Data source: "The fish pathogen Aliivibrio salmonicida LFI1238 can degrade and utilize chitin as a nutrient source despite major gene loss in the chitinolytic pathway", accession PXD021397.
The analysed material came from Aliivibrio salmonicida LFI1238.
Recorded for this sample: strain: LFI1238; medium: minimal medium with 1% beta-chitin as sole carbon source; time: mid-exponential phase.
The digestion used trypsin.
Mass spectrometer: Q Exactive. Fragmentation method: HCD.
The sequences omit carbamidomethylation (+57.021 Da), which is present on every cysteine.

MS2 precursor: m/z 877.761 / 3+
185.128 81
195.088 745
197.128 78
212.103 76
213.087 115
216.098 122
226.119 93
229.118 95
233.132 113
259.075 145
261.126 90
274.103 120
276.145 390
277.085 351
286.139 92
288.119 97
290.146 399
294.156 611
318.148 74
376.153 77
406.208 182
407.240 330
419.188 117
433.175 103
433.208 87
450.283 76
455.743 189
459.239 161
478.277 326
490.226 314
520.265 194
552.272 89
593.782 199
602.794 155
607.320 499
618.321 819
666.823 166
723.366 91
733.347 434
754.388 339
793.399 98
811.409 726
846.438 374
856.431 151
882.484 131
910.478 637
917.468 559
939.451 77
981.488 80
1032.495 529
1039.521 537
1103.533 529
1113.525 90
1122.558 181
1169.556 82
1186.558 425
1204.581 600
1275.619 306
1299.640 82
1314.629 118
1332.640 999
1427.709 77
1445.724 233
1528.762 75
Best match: HGVLAEFGVEM[Oxidation]IGATADAIDKAEDR
Confidence in the match: firm
Modified residues: oxidation on M11
Chemical formula: C112H179N31O40S
Calculated monoisotopic mass: 2630.2646 Da
Matched intensity: 95%
Bonds covered: 22 of 24
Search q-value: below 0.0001
Source protein: Carbamoyl phosphate synthase large chain (carB, B6END0)
Residues: 105-129
Taxon: Aliivibrio salmonicida
Measured neutral mass: 2630.261 Da
Marked peaks: 185.13 LA internal | 195.09 b2+ | 229.12 VE internal | 233.13 M[Oxidation]I-CO internal | 259.08 EM[Oxidation]-H2O internal | 261.13 M[Oxidation]I internal | 276.15 b3-H2O+ | 277.09 EM[Oxidation] internal | 286.14 GVE internal | 288.12 TAD internal | 290.15 y2+ | 294.16 b3+ | 318.15 M[Oxidation]IG internal | 376.15 VEM[Oxidation] internal | 406.21 b8++ | 407.24 b4+ | 419.19 y3+ | 433.18 GVEM[Oxidation] internal | 433.21 EFGV internal | 450.28 a5+ | 455.74 b9++ | 459.24 y8++ | 478.28 b5+ | 490.23 y4+ | 520.27 b10++ | 552.27 y10++ | 593.78 b11++ | 602.79 y11++ | 607.32 b6+ | 618.32 y5+ | 666.82 y13++ | 723.37 y14++ | 733.35 y6+ | 754.39 b7+ | 793.40 b8-H2O+ | 811.41 b8+ | 846.44 y7+ | 856.43 p-CH4SO+++ | 882.48 a9+ | 910.48 b9+ | 917.47 y8+ | 939.45 y18++ | 1032.50 y9+ | 1039.52 b10+ | 1103.53 y10+ | 1122.56 b11-CH4SO+ | 1169.56 y22++ | 1186.56 b11+ | 1204.58 y11+ | 1275.62 y12+ | 1299.64 b12+ | 1314.63 y13-H2O+ | 1332.64 y13+ | 1427.71 b14+ | 1445.72 y14+ | 1528.76 y15-CH4SO+